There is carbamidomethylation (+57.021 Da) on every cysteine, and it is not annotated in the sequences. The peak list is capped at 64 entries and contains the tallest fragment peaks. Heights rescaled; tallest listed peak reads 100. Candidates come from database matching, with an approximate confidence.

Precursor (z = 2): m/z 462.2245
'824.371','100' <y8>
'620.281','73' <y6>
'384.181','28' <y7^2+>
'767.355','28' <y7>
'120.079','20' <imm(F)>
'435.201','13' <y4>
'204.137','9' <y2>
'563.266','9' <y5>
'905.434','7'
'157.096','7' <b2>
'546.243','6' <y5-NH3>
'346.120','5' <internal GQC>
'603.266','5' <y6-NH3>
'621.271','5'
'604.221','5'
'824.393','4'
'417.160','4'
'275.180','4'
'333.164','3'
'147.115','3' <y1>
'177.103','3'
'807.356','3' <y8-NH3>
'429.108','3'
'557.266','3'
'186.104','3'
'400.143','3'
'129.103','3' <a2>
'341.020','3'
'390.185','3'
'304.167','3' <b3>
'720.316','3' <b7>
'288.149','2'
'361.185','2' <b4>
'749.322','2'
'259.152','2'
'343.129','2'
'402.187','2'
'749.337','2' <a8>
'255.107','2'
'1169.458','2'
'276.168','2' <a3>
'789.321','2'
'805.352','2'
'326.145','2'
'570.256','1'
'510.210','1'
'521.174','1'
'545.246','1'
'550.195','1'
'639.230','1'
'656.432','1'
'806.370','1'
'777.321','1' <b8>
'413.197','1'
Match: VGFGQCAGK
Probability correct: 0.99
Molecular formula: C39H62N12O12S | Theoretical neutral mass: 922.4331 Da | Intensity explained: 80% | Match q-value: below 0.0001 | From protein: Fumarylacetoacetase (Fah, P35505) | Residues: 403-411

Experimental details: Organism of origin: Mus musculus. Sample conditions: material: liver. Proteins were subjected to digestion with trypsin. Analysis was carried out on TripleTOF 5600.